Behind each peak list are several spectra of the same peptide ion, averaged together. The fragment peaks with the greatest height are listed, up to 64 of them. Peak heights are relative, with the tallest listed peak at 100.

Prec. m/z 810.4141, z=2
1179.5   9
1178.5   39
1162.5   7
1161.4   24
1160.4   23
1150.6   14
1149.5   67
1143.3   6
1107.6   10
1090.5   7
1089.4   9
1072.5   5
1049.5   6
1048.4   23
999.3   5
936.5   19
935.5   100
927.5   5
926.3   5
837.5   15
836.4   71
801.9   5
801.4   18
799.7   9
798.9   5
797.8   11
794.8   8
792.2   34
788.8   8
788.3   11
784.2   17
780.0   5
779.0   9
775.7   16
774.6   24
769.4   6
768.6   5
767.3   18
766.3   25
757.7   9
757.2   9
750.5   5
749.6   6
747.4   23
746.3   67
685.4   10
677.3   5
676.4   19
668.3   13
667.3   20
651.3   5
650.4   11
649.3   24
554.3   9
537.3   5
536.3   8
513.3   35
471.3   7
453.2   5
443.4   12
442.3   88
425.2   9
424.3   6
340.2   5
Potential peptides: {"ENNITIVC[+57.0215]YAPLGR": 0.99}
Matched intensity: 64%; Bond coverage: 8 of 13; Protein: Aldo-keto reductase yakc [NADP(+)] (yakc, Q09923); Residues: 199-212; Species: Schizosaccharomyces pombe; Order not shown by the fragments: N2-I4, P11-R14
Explained peaks: 442.3 = y4; 513.3 = y5; 676.4 = y6; 836.4 = y7; 935.5 = y8; 1048.4 = y9; 1149.5 = y10; 746.3 = y13^2; 471.3 = b4; 685.4 = b6; 1107.6 = b9; 1178.5 = b10; 424.3 = y4-H2O; 425.2 = y4-NH3; 340.2 = b3-H2O; 453.2 = b4-H2O; 554.3 = b5-H2O; 667.3 = b6-H2O; 766.3 = b7-H2O; 1089.4 = b9-H2O; 801.4 = parent-H2O^2; 443.4 = y4+i; 677.3 = y6+i; 837.5 = y7+i; 936.5 = y8+i; 1049.5 = y9+i; 1150.6 = y10+i; 1179.5 = b10+i

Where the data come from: The sample originates from Schizosaccharomyces pombe. Spectra were acquired by CID fragmentation. Fragment m/z values are accurate only to about 0.5.